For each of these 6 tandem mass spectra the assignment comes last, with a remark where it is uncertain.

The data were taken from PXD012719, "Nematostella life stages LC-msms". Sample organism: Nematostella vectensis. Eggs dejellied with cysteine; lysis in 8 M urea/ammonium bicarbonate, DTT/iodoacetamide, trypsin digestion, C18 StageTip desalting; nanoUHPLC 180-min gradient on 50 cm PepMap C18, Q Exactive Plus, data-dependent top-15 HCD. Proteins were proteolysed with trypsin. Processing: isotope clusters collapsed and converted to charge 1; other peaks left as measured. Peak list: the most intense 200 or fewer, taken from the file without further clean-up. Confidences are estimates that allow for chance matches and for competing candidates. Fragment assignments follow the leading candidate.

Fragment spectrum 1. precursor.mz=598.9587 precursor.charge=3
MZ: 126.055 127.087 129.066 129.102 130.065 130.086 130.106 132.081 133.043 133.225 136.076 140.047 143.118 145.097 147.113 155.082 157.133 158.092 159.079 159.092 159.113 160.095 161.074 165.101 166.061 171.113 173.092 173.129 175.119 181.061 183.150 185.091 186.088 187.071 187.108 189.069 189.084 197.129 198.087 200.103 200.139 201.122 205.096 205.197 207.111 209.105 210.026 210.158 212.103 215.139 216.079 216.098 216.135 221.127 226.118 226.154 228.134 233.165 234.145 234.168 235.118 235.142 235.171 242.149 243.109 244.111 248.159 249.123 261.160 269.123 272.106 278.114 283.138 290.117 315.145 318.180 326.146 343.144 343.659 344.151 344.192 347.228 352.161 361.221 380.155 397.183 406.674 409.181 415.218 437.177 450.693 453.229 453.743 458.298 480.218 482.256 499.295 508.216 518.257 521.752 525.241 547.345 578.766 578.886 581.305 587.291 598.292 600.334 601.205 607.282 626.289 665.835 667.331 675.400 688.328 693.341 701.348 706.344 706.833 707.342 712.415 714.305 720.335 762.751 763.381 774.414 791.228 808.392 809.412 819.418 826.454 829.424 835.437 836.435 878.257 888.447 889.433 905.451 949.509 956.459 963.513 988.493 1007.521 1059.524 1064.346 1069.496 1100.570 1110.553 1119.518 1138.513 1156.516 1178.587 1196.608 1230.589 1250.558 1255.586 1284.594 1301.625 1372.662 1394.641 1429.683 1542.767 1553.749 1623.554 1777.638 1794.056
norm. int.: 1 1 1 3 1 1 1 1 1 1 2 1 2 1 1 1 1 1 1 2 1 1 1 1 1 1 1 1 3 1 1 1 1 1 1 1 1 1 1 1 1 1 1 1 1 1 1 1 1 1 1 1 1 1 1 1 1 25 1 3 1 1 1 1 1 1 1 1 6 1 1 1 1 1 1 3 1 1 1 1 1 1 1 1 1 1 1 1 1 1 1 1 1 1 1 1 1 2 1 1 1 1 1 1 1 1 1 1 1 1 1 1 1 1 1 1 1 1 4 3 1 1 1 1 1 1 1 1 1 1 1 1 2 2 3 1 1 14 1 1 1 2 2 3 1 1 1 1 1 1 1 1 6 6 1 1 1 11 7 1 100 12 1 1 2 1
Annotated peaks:
- 175.119: y1 +R
- 361.221: y3 +SV
- 808.392: y7
- 905.451: y8 +P
- 453.229: y8++
- 261.160: b2 +FL
- 318.180: b3 +G
- 158.092: y1-NH3
- 344.192: y3-NH3
- 233.165: a2
- 200.103: internal-GAA
- 242.149: internal-LGA
- 243.109: internal-AGN
- 133.043: C(cam) immonium
- 234.168: a2 M+1
- 235.171: a2 M+2
Ranked matches:
1. FLGAAGNAM[Carbamidomethyl]PTSC[Carbamidomethyl]VSVR - 30%

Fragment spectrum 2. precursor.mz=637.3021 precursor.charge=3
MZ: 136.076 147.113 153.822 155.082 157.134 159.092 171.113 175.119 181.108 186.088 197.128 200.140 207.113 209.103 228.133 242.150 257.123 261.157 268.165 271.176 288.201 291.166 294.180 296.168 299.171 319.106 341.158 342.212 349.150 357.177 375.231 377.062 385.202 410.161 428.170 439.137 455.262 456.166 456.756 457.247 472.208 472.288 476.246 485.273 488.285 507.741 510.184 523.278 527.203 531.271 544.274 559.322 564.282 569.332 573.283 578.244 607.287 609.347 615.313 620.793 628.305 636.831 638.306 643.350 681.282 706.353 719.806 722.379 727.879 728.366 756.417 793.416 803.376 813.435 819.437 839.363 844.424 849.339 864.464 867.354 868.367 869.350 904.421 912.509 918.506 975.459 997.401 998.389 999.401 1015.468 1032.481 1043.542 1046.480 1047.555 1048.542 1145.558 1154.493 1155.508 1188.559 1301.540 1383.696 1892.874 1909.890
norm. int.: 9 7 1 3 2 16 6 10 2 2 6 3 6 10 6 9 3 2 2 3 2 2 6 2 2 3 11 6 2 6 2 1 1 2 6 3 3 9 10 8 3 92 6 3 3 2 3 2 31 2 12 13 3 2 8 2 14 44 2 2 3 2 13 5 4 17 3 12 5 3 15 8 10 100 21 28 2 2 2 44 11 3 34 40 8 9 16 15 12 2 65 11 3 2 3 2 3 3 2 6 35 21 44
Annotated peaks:
- 175.119: y1 +R
- 288.201: y2 +L
- 375.231: y3 +S
- 472.288: y4 +P
- 609.347: y5 +H
- 756.417: y6 +F
- 813.435: y7 +G
- 912.509: y8 +V
- 456.756: y8++
- 1043.542: y9 +M
- 615.313: y10++ +W
- 1383.696: y12 +PG
- 727.879: y13++ +A
- 531.271: y14+++ +H
- 319.106: b3 +C[Carbamidomethyl]GT
- 456.166: b4 +H
- 527.203: b5 +A
- 681.282: b7 +PG
- 867.354: b8 +W
- 998.389: b9 +M
- 1154.493: b11 +VG
- 1301.540: b12 +F
- 719.806: b13++ +H
- 271.176: y2-NH3
- 455.262: y4-NH3
- 228.133: y4-NH3++
- 296.168: y5-H2O++
- 849.339: b8-H2O
- 428.170: a4
- 839.363: a8
- 1909.890: p
- 155.082: internal-PG
- 181.108: internal-HA-CO
- 209.103: internal-HA
- 341.158: internal-PGW
- 159.092: W immonium
- 999.401: b9 M+1
Ranked matches:
1. C[Carbamidomethyl]GTHAPGWMVGFHPSLR - 75%

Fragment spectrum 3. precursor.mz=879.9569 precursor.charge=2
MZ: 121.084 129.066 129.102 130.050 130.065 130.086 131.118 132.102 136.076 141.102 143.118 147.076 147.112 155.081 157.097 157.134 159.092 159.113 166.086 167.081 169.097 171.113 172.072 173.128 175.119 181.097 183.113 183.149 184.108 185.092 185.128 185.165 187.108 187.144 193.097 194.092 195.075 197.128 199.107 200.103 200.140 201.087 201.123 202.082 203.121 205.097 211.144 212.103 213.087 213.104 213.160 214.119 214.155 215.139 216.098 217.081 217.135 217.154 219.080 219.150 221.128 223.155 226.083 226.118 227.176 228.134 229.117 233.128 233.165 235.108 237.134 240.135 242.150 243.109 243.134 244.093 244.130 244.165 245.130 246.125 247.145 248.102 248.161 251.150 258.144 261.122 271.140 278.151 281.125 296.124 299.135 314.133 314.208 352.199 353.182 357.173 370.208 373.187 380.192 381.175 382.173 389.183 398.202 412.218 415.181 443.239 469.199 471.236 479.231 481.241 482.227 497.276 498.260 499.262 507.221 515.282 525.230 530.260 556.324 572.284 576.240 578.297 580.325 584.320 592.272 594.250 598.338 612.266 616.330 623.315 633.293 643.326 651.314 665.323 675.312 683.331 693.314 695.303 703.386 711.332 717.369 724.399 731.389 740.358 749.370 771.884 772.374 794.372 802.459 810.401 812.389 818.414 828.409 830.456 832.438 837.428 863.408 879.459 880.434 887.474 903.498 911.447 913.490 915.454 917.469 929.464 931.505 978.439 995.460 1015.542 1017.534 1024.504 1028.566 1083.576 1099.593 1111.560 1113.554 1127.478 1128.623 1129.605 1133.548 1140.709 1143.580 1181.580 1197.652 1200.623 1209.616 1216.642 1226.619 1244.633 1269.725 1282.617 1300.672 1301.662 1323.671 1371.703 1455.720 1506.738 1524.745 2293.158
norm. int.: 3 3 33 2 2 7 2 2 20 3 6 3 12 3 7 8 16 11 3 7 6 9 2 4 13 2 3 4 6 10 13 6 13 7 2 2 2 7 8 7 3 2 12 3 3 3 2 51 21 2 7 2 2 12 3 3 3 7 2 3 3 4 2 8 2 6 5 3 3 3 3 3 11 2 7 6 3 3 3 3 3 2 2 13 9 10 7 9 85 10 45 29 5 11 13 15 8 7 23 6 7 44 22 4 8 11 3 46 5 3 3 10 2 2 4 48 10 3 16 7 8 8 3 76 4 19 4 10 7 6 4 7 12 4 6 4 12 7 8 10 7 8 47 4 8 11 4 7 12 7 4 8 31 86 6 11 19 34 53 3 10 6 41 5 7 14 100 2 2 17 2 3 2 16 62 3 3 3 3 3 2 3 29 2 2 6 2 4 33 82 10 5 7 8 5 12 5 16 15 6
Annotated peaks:
- 217.154: y2 +VV
- 515.282: y5 +PNS
- 616.330: y6 +T
- 828.409: y8 +PD
- 929.464: y9 +T
- 471.236: b4
- 584.320: b5 +I
- 731.389: b6 +F
- 830.456: b7 +V
- 931.505: b8 +T
- 1028.566: b9 +P
- 1143.580: b10 +D
- 1244.633: b11 +T
- 1455.720: b13 +PN
- 771.884: b14++ +S
- 497.276: y5-H2O
- 498.260: y5-NH3
- 810.401: y8-H2O
- 911.447: y9-H2O
- 913.490: b8-H2O
- 1226.619: b11-H2O
- 1323.671: b12-H2O
- 1524.745: b14-H2O
- 193.097: a2
- 443.239: a4
- 556.324: a5
- 802.459: a7
- 1216.642: a11
- 281.125: internal-PNS-H2O
- 296.124: internal-TPD-H2O
- 299.135: internal-PNS
- 314.133: internal-TPD
- 398.202: internal-PNSV
- 415.181: internal-TPDT
- 525.230: internal-PDTPN
- 612.266: internal-PDTPNS
- 136.076: Y immonium
Ranked matches:
1. GYLHIFVTPDTPNSVV - 99%

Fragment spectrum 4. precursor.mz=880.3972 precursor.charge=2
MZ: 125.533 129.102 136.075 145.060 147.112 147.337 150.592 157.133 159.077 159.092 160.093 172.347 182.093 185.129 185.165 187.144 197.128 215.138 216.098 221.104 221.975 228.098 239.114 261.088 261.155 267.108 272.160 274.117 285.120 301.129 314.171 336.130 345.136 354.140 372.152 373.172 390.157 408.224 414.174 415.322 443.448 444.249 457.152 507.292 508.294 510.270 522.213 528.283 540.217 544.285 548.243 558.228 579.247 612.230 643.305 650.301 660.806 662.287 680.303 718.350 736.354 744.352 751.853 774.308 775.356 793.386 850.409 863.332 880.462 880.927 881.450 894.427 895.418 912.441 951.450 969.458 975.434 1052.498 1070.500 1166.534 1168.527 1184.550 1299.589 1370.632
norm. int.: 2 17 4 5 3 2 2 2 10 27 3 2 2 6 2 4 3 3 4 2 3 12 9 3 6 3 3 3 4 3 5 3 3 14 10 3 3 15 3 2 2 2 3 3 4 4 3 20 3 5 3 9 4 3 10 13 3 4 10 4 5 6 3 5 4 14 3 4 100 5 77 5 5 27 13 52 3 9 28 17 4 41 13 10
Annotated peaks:
- 528.283: y5
- 643.305: y6 +D
- 744.352: y7 +T
- 912.441: y9 +PA
- 969.458: y10 +G
- 1070.500: y11 +T
- 1184.550: y12 +N
- 1370.632: y13 +W
- 145.060: b2 +GS
- 390.157: b5 +TGS
- 159.077: y2-H2O
- 272.160: y3-H2O
- 510.270: y5-H2O
- 894.427: y9-H2O
- 951.450: y10-H2O
- 1052.498: y11-H2O
- 1166.534: y12-H2O
- 228.098: b3-H2O
- 285.120: b4-H2O
- 372.152: b5-H2O
- 558.228: b6-H2O
- 774.308: b8-NH3
- 187.144: internal-TL-CO
- 197.128: internal-TL-H2O
- 215.138: internal-TL
- 216.098: internal-NT
- 221.104: internal-HT-H2O
- 239.114: internal-HT
- 274.117: internal-SW
- 301.129: internal-WN
- 336.130: internal-TDH-H2O
- 354.140: internal-TDH
- 159.092: W immonium
- 160.093: W immonium M+1
Ranked matches:
1. GSTGSWNTGPATDHTLGT - 99%

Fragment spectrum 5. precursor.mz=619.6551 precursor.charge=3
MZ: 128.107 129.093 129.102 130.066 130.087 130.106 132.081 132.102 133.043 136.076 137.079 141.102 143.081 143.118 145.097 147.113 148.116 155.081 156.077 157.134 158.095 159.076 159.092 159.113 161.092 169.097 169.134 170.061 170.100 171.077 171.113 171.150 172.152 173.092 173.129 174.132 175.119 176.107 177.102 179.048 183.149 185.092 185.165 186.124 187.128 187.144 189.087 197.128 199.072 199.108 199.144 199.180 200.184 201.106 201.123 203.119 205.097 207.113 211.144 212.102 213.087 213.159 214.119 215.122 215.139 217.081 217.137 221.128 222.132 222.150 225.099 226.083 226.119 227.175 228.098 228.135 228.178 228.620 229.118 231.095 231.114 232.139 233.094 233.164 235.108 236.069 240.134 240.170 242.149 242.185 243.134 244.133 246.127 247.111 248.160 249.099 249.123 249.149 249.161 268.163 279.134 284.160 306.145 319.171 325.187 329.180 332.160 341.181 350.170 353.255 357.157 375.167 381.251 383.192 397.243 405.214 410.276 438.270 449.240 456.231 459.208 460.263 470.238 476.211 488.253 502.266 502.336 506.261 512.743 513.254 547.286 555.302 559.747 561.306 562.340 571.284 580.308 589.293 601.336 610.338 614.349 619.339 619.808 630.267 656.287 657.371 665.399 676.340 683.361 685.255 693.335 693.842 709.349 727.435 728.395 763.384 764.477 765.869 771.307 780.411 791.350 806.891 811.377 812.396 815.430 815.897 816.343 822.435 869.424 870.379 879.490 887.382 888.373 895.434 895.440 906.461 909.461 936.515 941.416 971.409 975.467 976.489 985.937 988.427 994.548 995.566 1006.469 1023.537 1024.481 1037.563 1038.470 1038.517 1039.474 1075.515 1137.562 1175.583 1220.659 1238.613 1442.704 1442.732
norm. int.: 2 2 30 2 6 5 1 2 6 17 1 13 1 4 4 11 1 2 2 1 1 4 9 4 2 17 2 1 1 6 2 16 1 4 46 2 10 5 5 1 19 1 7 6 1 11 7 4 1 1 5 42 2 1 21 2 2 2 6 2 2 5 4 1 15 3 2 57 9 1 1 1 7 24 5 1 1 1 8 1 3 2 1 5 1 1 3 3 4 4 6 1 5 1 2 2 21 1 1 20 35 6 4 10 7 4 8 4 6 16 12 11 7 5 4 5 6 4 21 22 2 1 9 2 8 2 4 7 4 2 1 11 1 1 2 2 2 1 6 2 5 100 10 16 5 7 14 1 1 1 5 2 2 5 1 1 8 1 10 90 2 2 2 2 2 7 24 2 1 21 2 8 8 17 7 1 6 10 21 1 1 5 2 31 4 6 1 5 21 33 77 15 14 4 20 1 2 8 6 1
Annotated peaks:
- 175.119: y1 +R
- 232.139: y2 +G
- 319.171: y3 +S
- 456.231: y4 +H
- 228.620: y4++
- 555.302: y5 +V
- 683.361: y6 +Q
- 780.411: y7 +P
- 895.440: y8 +D
- 1024.481: y9 +E
- 512.743: y9++
- 1137.562: y10 +L
- 1238.613: y11 +T
- 1442.704: y13 +GF
- 815.897: y15++ +TS
- 227.175: b2 +LL
- 158.095: y1-NH3
- 763.384: y7-NH3
- 1006.469: y9-H2O
- 806.891: y15-H2O++
- 397.243: b4-H2O
- 601.336: b6-H2O
- 199.180: a2
- 306.145: internal-GFT
- 325.187: internal-PQV
- 459.208: internal-TLED
- 200.184: a2 M+1
- 228.178: b2 M+1
Ranked matches:
1. LLTSGFTLEDPQVHSGR - 99%

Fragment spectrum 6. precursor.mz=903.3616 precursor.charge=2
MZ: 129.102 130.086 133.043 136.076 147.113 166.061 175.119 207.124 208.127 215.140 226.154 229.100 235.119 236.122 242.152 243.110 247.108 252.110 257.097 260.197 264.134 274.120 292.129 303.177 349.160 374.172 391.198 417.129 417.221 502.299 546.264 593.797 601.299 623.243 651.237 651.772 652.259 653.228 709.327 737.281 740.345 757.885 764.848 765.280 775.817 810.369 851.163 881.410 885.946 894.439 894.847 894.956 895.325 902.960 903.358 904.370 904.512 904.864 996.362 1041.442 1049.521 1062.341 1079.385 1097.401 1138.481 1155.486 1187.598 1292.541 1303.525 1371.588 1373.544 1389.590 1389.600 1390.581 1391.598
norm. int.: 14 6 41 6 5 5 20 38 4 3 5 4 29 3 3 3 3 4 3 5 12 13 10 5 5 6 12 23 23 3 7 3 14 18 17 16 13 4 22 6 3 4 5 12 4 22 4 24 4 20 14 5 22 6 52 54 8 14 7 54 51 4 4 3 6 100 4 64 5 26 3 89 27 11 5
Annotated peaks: no assignments
Ranked matches: none found